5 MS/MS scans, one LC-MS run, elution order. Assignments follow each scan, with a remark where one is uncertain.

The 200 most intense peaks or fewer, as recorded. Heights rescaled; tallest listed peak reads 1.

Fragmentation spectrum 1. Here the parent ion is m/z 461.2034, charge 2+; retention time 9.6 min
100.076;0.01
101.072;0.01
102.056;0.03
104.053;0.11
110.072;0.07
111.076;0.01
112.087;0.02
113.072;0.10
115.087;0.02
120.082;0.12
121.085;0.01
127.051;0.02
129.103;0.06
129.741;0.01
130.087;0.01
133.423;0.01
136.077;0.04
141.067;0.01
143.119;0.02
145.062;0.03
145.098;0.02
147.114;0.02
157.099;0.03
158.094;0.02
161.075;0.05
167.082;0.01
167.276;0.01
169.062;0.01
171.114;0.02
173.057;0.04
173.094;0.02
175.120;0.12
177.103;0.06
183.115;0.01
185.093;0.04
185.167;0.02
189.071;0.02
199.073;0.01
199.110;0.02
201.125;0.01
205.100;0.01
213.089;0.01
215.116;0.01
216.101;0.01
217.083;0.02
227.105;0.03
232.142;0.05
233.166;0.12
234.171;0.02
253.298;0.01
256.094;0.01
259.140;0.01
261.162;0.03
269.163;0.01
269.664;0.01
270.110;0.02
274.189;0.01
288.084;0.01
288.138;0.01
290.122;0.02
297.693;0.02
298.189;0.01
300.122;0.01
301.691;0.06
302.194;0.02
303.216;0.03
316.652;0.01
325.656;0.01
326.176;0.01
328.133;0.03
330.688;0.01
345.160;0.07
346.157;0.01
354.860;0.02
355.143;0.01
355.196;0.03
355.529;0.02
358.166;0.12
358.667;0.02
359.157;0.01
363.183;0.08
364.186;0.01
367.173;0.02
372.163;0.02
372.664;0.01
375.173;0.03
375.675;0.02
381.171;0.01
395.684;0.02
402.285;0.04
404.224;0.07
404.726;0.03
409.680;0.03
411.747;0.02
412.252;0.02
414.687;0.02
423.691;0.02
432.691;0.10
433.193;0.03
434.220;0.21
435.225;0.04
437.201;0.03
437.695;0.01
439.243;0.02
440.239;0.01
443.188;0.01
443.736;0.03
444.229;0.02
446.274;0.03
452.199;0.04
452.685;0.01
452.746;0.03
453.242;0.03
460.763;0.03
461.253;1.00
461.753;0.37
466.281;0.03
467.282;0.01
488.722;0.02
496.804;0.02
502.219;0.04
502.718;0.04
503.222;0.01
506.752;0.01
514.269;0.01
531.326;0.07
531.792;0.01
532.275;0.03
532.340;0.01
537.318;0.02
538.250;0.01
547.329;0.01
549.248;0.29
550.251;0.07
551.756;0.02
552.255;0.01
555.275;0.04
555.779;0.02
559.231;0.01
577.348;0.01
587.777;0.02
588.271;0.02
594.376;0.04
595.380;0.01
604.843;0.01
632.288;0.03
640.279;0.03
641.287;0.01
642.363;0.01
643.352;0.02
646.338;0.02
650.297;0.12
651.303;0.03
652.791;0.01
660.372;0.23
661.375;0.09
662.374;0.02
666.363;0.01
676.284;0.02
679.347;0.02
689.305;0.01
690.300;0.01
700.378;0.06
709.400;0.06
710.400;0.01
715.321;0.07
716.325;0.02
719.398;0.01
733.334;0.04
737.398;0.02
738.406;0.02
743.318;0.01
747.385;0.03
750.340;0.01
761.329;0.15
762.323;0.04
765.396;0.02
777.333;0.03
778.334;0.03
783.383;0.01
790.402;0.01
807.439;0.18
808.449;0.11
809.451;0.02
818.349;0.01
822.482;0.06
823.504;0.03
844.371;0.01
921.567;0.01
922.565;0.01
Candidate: GMT(-18.01)TDAMGR
ID confidence: 85%
Other possibilities: GMTT(-18.01)DAMGR 5%
Same sequence; the site is what is uncertain.
Modified residues: dehydration on T3; Calculated mass: 920.3844 Da
Fragment assignments under the best match:
Imm-M 104.053
Imm-R-NH3 112.087
y1-NH3 158.094
a2 161.075
y1 175.120
b2 189.071
y2-NH3 215.116
y2 232.142
int(T(-18.01)TD) 300.122
y6 2+ 325.656
y3-NH3 346.157
b4-H2O 355.143
y7-H2O 2+ 358.166
y7-H2O 2+ isotope 358.667
y3 363.183
y3 isotope 364.186
y7 2+ 367.173
y8-H2O 2+ 423.691
y8 2+ 432.691
y8 2+ isotope 433.193
y4 434.220
y4 isotope 435.225
precursor-H2O 2+ 452.199
precursor-NH3 2+ 452.685
y5 549.248
y5 isotope 550.251
y6-H2O 632.288
y6 650.297
y6 isotope 651.303
y7-H2O 715.321
y7-H2O isotope 716.325
y7 733.334

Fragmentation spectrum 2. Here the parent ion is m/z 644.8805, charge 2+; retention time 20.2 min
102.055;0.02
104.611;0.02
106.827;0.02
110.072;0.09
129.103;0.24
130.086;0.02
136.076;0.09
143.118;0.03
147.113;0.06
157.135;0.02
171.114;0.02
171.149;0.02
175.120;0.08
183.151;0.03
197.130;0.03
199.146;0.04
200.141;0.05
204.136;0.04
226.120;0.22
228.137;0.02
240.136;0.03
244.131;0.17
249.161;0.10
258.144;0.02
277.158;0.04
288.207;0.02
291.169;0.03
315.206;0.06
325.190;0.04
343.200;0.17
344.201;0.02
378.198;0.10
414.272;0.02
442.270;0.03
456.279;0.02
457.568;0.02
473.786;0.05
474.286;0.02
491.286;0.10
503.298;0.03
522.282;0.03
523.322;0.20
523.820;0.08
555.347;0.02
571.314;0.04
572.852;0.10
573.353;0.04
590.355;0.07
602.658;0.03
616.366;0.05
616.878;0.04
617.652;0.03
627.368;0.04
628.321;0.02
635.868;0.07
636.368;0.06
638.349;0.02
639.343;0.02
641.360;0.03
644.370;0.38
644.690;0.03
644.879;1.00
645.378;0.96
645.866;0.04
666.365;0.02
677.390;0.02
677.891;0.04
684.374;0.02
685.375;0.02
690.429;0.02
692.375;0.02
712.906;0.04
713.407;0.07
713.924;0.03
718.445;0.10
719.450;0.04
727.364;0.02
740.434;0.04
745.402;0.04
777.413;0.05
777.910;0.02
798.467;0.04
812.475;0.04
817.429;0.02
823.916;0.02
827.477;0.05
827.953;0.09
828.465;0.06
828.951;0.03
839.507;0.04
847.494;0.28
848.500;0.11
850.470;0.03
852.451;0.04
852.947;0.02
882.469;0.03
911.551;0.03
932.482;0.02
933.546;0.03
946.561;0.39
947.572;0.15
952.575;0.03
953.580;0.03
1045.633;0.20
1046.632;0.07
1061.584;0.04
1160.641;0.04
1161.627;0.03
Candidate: GSVVVEKVLSSGK
ID confidence: 99%
Modified residues: none; Calculated mass: 1287.7398 Da; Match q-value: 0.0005; Specificity: one end was not made by the enzyme
Fragment assignments:
Imm-E 102.055
y1-H2O 129.103
y1-NH3 130.086
y1 147.113
int(VV-CO) 171.149
int(VV) 199.146
y2 204.136
b3-H2O 226.120
b3 244.131
y3 291.169
a4 315.206
b4-H2O 325.190
b4 343.200
b4 isotope 344.201
y4 378.198
a5 414.272
b5 442.270
b9 2+ 456.279
y9 2+ 473.786
y9 2+ isotope 474.286
y5 491.286
y10 2+ 523.322
y10 2+ isotope 523.820
b6 571.314
y11 2+ 572.852
y11 2+ isotope 573.353
y6 590.355
y12 2+ 616.366
precursor-H2O 2+ 635.868
precursor-H2O 2+ isotope 636.368
precursor 2+ 644.879
precursor 2+ isotope 645.378
y7 718.445
y7 isotope 719.450
b8 798.467
y8 847.494
y8 isotope 848.500
b9 911.551
y9 946.561
y9 isotope 947.572
y10 1045.633
y10 isotope 1046.632

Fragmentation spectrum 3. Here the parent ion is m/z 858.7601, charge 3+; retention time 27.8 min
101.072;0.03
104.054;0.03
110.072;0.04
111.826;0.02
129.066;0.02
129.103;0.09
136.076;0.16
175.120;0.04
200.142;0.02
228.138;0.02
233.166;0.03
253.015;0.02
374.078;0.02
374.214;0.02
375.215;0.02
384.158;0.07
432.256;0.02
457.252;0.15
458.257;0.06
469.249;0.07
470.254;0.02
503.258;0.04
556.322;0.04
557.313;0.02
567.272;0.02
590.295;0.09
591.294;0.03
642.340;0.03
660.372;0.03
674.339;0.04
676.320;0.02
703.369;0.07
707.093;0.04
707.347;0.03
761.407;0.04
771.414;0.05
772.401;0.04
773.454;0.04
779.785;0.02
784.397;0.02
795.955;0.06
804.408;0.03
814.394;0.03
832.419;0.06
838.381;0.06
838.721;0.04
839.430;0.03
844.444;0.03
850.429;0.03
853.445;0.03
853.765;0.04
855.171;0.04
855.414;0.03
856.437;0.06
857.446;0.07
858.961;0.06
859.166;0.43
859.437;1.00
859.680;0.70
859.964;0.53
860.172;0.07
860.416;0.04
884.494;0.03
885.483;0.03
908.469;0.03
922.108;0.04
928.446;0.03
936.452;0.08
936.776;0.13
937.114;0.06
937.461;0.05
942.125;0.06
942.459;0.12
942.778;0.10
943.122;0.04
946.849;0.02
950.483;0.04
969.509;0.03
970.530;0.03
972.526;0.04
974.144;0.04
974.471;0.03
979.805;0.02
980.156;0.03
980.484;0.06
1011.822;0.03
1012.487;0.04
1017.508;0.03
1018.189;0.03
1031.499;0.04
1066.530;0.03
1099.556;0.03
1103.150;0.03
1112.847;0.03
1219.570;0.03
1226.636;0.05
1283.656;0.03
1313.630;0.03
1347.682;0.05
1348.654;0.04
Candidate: SASRVN(+0.98)GVISMGGMGAELGQDVPQGR
ID confidence: 70%
Other possibilities: something else 30%
Fragment assignments:
Imm-Q 101.072
Imm-M 104.054
y1 175.120
y4 457.252
y4 isotope 458.257
y5 556.322
b8 772.401
y8 856.437
b9 885.483
y9 969.509
b10 972.526
y12 1226.636
b14 1348.654

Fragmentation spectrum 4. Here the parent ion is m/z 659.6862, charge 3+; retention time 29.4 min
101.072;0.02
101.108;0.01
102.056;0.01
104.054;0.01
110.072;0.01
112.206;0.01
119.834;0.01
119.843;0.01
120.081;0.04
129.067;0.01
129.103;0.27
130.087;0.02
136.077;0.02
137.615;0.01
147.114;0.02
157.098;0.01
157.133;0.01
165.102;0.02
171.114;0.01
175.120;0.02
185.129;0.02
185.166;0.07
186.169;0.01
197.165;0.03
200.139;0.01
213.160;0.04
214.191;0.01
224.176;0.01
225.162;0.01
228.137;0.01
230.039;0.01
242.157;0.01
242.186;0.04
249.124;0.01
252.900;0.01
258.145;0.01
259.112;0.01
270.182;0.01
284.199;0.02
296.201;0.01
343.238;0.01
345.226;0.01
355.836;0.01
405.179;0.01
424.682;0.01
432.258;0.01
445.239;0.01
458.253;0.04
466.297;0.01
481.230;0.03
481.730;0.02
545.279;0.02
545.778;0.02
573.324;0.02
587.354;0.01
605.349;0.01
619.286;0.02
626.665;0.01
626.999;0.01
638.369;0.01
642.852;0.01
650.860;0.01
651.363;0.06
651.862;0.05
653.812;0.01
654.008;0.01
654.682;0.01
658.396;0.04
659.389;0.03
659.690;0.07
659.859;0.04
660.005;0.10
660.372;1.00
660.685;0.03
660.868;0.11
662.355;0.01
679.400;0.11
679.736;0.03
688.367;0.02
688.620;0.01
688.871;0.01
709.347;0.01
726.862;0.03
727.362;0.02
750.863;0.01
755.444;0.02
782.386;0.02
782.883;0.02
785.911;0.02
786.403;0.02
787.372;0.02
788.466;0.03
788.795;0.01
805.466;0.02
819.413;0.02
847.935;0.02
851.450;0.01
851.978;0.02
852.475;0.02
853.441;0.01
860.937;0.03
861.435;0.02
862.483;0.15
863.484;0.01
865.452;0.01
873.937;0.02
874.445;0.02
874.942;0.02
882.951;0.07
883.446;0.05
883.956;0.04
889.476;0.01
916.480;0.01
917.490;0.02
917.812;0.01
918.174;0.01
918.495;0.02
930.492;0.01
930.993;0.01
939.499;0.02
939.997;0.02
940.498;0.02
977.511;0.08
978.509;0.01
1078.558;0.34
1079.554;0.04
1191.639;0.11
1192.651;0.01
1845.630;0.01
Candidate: VLAIQPWDKTTLPSIEK + a calcium ion in place of two protons (+37.947 Da) (site open)
ID confidence: 90%
Fragment assignments:
Imm-Q 101.072
Imm-K 101.108
Imm-E 102.056
y1-H2O 129.103
y1-NH3 130.087
y1 147.114
a2 185.166
a2 isotope 186.169
b2 213.160
y2-H2O 258.145
b3 284.199
b9 2+ 545.279
b9 2+ isotope 545.778
y5 573.324
y16 3+ 626.665
y16 3+ isotope 626.999
precursor-NH3 3+ 654.008
precursor 3+ 659.690
y12 2+ 726.862
y12 2+ isotope 727.362
y13-NH3 2+ 782.386
y13-NH3 2+ isotope 782.883
b14-H2O 2+ 785.911
b15 2+ 851.450
y15-H2O 2+ 873.937
y15-NH3 2+ 874.445
y15-NH3 2+ isotope 874.942
y15 2+ 882.951
y15 2+ isotope 883.446
y16-H2O 2+ 930.492
y16-H2O 2+ isotope 930.993
y16 2+ 939.499
y16 2+ isotope 939.997
y16 2+ 2nd isotope 940.498

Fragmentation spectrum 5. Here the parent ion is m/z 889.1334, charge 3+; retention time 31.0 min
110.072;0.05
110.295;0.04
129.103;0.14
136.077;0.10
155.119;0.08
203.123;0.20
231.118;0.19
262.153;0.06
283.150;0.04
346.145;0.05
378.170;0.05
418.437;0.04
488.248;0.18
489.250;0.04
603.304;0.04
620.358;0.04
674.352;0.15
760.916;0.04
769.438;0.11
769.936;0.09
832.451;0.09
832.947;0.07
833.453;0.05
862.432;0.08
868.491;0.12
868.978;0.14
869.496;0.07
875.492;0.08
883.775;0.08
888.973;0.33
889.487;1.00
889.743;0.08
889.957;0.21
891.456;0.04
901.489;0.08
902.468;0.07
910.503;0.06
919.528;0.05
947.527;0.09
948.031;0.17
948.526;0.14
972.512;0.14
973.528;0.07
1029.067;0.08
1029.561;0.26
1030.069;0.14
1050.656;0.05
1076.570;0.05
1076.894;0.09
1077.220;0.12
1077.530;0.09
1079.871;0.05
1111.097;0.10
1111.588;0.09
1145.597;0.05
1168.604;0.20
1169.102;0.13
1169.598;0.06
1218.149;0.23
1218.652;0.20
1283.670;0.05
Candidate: VMVDYYGTPTPVKQ(+0.98)LANLSVPESR
ID confidence: 30%
Other possibilities: VMVDYYGTPTPVKQLANLSVPESR isolated at M+1 25%; something else 45%
A deamidated peptide is hard to tell from a heavier isotope of the unmodified one.
Fragment assignments under the best match:
Imm-Y 136.077
a2 203.123
b2 231.118
y2 262.153
int(MVD) 346.145
int(VDY) 378.170
y4 488.248
y4 isotope 489.250
y6 674.352
y14-H2O 2+ 760.916
y7-H2O 769.438
y16 2+ 868.978
y8 901.489
y17-H2O 2+ 910.503
y17 2+ 919.528
y18 2+ 948.031
y18 2+ isotope 948.526
y9 972.512
y19 2+ 1029.561
y19 2+ isotope 1030.069
y20 2+ 1111.097
y21 2+ 1168.604
y21 2+ isotope 1169.102
y21 2+ 2nd isotope 1169.598
y22 2+ 1218.149
y22 2+ isotope 1218.652
y23 2+ 1283.670

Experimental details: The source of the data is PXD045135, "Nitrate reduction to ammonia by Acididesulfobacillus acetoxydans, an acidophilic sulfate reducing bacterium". The sample derives from Acididesulfobacillus acetoxydans. Sample details: strain: DSM 29876; material: cells; medium: anoxic basal medium with glycerol and yeast extract; time: mid-exponential phase; treatment: sulfate as electron acceptor (20 mM sulfate). Proteolysis: trypsin. Acquired on Orbitrap Exploris 480 with HCD.